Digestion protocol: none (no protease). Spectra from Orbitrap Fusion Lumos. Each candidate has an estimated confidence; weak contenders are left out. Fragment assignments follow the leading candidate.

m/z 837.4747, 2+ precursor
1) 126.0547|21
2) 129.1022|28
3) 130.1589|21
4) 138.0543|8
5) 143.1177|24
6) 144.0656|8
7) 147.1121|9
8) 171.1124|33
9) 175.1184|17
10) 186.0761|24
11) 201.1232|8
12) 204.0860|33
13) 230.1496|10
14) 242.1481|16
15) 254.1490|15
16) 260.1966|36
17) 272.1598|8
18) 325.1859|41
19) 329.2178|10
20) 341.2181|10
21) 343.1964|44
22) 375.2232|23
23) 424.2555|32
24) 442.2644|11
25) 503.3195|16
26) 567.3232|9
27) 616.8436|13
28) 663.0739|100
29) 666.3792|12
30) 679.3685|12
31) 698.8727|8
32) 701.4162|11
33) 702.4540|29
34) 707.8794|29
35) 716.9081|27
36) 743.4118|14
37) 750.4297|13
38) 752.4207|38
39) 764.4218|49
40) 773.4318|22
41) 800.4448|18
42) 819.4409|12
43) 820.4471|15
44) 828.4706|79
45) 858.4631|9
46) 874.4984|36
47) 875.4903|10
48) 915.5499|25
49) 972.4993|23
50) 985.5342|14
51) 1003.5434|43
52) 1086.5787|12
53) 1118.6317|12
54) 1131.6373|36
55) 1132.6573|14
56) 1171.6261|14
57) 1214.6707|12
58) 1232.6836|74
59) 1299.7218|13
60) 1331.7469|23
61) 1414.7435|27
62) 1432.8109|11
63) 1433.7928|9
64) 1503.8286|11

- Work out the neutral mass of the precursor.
  1672.935 Da, calculated as (m/z − 1.00728) × 2.

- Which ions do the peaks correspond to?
  y1 +K 147.11 | y2 +L 260.20 | y3 +D 375.22 | y4 +K 503.32 | y6 +AK 702.45 | y8 +GD 874.50 | y9 +E 1003.54 | y10 +K 1131.64 | y11 +T 1232.68 | y11^2 616.84 | y12 +V 1331.75 | y12^2 666.38 | y13 +T 1432.81 | y13^2 716.91 | y14 +A 1503.83 | y14^2 752.42 | b2 +AV 171.11 | b3 +A 242.15 | b4 +T 343.20 | b5 +V 442.26 | b8 +TKE 800.44 | b10 +GD 972.50 | b12 +AK 1171.63 | b13 +K 1299.72 | b14 +D 1414.74 | b14^2 707.88 | b15^2 +L 764.42 | y1-H2O 129.10 | y9-H2O 985.53 | y11-H2O 1214.67 | y14-H2O^2 743.41 | b4-H2O 325.19 | b5-H2O 424.26 | b14-H2O^2 698.87 | a2 143.12 | parent-H2O^2 828.47 | internal TV 201.12 | internal TK 230.15 | internal VAT-H2O 254.15 | internal VAT 272.16 | internal VTK 329.22

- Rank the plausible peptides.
  AVATVTKEGDAKKDLK
Est. probability: 0.99

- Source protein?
  Predicted GPI-anchored protein 58 (LOC103521595, A0A1S4EQ87), residues 75 to 90.

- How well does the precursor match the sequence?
  The calculated m/z is 837.4753, so the error is -0.7 ppm.

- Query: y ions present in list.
  y1, y2, y3, y4, y6, y8, y9, y10, y11, y12, y13 and y14.